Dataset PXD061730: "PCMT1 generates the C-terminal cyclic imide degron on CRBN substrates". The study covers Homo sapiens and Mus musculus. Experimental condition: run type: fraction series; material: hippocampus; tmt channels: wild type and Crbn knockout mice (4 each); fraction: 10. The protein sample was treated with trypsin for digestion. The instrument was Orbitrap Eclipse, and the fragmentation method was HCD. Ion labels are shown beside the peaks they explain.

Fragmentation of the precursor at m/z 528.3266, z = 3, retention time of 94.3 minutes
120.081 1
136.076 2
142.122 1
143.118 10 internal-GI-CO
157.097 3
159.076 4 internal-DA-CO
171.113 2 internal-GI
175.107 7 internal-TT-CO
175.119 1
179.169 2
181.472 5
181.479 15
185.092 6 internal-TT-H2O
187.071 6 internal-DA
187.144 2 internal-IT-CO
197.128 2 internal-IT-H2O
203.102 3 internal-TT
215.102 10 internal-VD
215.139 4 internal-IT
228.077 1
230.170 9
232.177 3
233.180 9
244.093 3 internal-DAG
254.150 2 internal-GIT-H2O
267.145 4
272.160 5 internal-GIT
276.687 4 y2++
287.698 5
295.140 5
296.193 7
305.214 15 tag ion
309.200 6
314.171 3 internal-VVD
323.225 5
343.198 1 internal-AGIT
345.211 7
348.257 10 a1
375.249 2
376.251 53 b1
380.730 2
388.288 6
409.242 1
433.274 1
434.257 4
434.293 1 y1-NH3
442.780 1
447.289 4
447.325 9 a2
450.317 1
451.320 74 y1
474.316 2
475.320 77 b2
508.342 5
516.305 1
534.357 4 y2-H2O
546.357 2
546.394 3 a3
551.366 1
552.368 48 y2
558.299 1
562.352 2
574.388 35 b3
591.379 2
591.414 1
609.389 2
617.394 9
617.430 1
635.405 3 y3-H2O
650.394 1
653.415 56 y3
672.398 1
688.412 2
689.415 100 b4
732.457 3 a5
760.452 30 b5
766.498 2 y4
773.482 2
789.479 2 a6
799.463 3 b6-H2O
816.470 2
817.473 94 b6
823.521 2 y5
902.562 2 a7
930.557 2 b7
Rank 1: [+304.2071]-AVVDAGITTK[+304.2071] - 99%
Elemental formula: C58[13C]14H125N13[15N]4O21; Calculated monoisotopic mass: 1581.9587 Da; Precursor mass error: -0.5 ppm; Explained intensity: 82%; Observed mass: 1581.958 Da